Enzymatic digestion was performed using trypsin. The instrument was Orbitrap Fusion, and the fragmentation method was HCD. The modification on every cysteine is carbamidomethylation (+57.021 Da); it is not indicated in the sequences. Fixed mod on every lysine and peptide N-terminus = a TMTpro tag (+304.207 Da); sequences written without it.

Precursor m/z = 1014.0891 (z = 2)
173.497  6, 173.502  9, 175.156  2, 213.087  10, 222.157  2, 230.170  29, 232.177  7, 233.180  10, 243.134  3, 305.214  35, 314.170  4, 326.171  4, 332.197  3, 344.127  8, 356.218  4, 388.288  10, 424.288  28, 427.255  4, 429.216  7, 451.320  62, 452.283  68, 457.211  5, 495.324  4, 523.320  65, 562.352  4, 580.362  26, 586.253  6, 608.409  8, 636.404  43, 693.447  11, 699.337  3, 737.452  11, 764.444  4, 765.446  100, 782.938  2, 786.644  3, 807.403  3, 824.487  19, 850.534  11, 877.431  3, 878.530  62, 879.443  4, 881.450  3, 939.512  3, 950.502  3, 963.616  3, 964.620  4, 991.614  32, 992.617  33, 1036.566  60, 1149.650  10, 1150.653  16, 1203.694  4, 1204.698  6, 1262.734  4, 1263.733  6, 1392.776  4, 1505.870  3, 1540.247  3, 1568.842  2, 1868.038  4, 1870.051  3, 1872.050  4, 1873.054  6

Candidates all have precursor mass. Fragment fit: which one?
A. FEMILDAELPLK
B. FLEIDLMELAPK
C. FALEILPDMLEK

Pick C, FALEILPDMLEK. How many b and y ions match? 2 for A, 2 for B and 15 for C.

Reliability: very strong, 99%
Peak identities: 765.446 -> b4; 452.283 -> b1; 523.320 -> b2; 878.530 -> b5; 451.320 -> y1; 1036.566 -> y6; 636.404 -> b3; 305.214 -> cleaved tag; 992.617 -> b6 isotope; 991.614 -> b6; 424.288 -> a1; 580.362 -> y2; 824.487 -> y4; 737.452 -> a4; 850.534 -> a5; 693.447 -> y3; 213.087 -> internal PD; 1149.650 -> y7; 608.409 -> a3; 344.127 -> internal PDM; 1263.733 -> y8 isotope; 586.253 -> internal PDMLE; 457.211 -> internal LPDM; 562.352 -> y2-H2O; 495.324 -> a2; 1262.734 -> y8; 1203.694 -> b8; 314.170 -> internal ALE; 427.255 -> internal ALEI; 326.171 -> internal LPD; 356.218 -> internal LEI; 939.512 -> y5; 243.134 -> internal LE; 963.616 -> a6